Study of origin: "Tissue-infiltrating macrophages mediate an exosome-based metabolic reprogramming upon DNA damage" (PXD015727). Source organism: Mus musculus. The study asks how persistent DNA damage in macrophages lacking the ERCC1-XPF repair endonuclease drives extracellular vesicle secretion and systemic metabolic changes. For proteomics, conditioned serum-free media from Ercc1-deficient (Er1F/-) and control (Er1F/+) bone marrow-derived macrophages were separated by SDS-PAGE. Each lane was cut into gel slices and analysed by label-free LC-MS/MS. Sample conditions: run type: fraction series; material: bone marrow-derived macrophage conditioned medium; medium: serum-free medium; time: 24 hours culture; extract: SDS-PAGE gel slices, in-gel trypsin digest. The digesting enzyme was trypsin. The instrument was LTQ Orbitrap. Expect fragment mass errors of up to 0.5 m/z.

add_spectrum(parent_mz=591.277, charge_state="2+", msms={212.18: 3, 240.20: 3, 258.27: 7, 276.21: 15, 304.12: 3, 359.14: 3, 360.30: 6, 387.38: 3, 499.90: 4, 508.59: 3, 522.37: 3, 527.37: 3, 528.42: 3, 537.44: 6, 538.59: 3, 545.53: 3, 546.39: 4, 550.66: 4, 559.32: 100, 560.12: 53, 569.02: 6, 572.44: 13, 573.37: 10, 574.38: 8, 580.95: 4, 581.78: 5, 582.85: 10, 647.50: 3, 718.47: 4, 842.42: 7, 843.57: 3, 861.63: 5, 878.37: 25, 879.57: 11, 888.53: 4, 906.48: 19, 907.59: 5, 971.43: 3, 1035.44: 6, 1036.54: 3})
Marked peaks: y7 (878.37); b7 (906.48); y2 or a2 (276.21); b8 (1035.44); b7+i (907.59); y6 (718.47); b7-18 (888.53); y5 (647.50); b2 (304.12); b8+i (1036.54)
Peptide: (+57.02)-M(+15.99)VC(+57.02)ANKEEK (confidence 0.70)